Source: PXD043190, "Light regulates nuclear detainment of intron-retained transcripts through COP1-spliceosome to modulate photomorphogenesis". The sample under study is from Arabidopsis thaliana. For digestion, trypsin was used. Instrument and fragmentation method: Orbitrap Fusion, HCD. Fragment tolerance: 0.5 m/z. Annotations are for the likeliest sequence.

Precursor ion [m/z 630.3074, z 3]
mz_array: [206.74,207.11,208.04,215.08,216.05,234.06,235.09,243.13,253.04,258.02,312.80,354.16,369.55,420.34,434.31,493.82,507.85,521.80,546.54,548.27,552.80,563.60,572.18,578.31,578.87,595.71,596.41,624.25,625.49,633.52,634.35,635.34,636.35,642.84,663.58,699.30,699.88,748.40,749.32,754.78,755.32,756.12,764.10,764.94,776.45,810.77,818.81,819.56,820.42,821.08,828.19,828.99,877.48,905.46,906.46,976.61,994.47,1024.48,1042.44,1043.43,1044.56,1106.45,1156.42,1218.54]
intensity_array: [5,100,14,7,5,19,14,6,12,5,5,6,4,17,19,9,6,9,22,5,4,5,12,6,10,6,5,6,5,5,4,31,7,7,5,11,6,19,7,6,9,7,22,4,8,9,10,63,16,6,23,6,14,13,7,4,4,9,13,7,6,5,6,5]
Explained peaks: 234.06 (y2 +SK), 420.34 (y3 +W), 776.45 (y6 +NEL), 905.46 (y7 +E), 1042.44 (y8 +H), 521.80 (y8 2+), 578.31 (y9 2+ +L), 642.84 (y10 2+ +E), 699.30 (y11 2+ +L), 764.10 (y12 2+ +E), 1024.48 (y8-H2O), 548.27 (b9-H2O 2+), 207.11 (a2), 755.32 (y12-NH3 2+ or y12-H2O 2+), 819.56 (b13-H2O 2+ or y13-NH3 2+), 828.19 (y13 2+ or b13 2+), 906.46 (y7 isotope), 1043.43 (y8 isotope)
Match: SFQELELHENELWSK
Probability: 0.99
Precursor error: +0.0 ppm
Bond coverage: 9 of 14
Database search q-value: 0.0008
Cleavage: one end was not made by the enzyme
Stretches of unproven order: S1-Q3, N10-L12, S14-K15